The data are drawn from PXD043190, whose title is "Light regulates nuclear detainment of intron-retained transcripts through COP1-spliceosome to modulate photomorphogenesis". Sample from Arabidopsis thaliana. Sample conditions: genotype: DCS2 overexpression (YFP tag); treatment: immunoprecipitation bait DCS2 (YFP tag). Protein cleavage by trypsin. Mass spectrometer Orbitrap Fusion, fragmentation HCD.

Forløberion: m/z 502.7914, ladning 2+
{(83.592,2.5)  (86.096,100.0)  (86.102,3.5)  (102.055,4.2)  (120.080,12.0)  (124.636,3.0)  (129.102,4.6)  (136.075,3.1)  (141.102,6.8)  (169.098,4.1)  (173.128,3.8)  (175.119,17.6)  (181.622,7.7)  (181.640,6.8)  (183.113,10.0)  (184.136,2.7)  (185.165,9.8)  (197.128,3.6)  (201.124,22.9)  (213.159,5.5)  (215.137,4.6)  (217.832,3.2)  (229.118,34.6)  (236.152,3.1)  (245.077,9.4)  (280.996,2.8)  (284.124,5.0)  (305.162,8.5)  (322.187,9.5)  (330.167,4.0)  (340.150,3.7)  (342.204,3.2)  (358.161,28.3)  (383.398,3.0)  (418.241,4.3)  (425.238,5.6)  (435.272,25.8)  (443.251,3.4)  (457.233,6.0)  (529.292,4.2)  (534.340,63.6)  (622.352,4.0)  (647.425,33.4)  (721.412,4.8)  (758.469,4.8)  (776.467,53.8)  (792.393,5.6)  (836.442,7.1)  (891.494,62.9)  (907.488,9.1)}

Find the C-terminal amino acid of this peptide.
R (arginine).

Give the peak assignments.
86.096 [L/I immonium]; 102.055 [E immonium]; 120.080 [F immonium]; 175.119 [y1]; 185.165 [int IV-CO]; 201.124 [a2]; 213.159 [int IV]; 229.118 [b2]; 245.077 [int DE]; 305.162 [y2-NH3]; 322.187 [y2]; 330.167 [a3]; 340.150 [b3-H2O]; 342.204 [int EIV]; 358.161 [b3]; 418.241 [y3-NH3]; 435.272 [y3]; 457.233 [int DEIV]; 534.340 [y4]; 647.425 [y5]; 776.467 [y6]; 891.494 [y7]

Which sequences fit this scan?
{"IDEIVIFR": "99%"}

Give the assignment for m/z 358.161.
m/z: 358.161 | Ion: b3 | Description: the first 3 residues (IDE), charge 1+

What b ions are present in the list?
b2 and b3.

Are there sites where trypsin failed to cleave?
Zero.

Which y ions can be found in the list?
y1, y2, y3, y4, y5, y6 and y7.